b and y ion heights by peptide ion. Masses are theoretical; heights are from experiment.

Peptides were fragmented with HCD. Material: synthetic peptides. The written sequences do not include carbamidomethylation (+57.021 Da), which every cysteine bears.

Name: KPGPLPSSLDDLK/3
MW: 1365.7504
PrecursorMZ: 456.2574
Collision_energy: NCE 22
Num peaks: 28
147.113 40 y1
190.618 18 b4^2
226.155 76 b2
247.160 32 b5^2
260.197 275 y2
283.176 27 b3
295.687 123 b6^2
302.171 65 y5^2
339.203 106 b7^2
345.687 76 y6^2
375.224 33 y3
380.229 120 b4
382.719 33 b8^2
437.729 780 y8^2
439.261 42 b9^2
490.251 313 y4
493.313 999 b5
496.774 7 b10^2
554.288 39 b11^2
571.309 9 y11^2
603.335 223 y5
610.830 81 b12^2
619.835 20 y12^2
677.398 90 b7
690.367 344 y6
764.430 109 b8
777.399 378 y7
874.452 178 y8

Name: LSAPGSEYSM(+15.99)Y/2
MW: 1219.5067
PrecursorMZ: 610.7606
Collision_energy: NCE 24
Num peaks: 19
182.081 780 y1
201.123 142 b2
272.160 102 b3
329.117 281 y2
369.213 27 b4
416.149 310 y3
426.235 33 b5
513.267 90 b6
579.212 245 y4
642.309 173 b7
708.255 98 y5
795.287 33 y6
805.373 192 b8
852.308 52 y7
892.405 101 b9
949.361 999 y8
1020.398 87 y9
1039.440 274 b10
1107.430 25 y10

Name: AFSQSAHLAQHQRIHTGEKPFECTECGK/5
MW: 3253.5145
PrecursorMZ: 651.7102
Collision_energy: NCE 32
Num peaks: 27
147.113 332 y1
204.134 434 y2
219.113 994 b2
306.145 107 b3
364.165 597 y3
365.169 104 b7^2
377.647 42 y6^2
493.208 164 y4
564.228 999 y9^2
594.255 223 y5
605.312 64 b16^3
624.319 183 b17^3
628.276 184 y10^2
650.305 102 y16^3
667.333 167 b18^3
692.991 93 y17^3
729.331 100 b7
754.286 387 y6
781.364 280 y19^3
805.043 361 y20^3
842.416 71 b8
842.737 272 y21^3
888.424 342 y22^3
912.103 111 y23^3
941.113 258 y24^3
1030.397 256 y8
1127.450 521 y9

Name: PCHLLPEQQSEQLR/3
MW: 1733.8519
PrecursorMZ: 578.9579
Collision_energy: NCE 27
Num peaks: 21
175.119 135 y1
288.203 60 y2
311.163 73 b5^2
395.150 88 b3
416.262 63 y3
424.210 123 b7^2
444.730 71 y7^2
488.239 203 b8^2
508.234 357 b4
545.304 154 y4
552.269 234 b9^2
557.778 999 y9^2
614.320 79 y10^2
621.318 984 b5
632.336 593 y5
760.395 396 y6
819.407 49 y13^2
847.413 152 b7
888.453 206 y7
975.472 83 b8
1114.549 80 y9

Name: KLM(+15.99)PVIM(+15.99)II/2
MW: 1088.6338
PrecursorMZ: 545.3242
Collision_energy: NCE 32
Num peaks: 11
132.102 279 y1
245.186 440 y2
293.175 92 b5^2
389.222 120 b3
392.221 116 y3
423.235 198 b7^2
585.343 429 b5
698.427 999 b6
701.427 97 y6
845.462 574 b7
958.546 112 b8

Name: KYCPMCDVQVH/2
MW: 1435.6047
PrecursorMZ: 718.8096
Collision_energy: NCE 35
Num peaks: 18
156.077 999 y1
255.145 157 y2
292.166 55 b2
383.204 56 y3
452.196 134 b3
482.272 56 y4
493.215 62 y8^2
573.230 31 y9^2
597.299 23 y5
680.289 26 b5
757.330 46 y6
840.320 21 b6
888.370 43 y7
955.347 139 b7
985.423 191 y8
1054.416 87 b8
1182.474 68 b9
1281.542 23 b10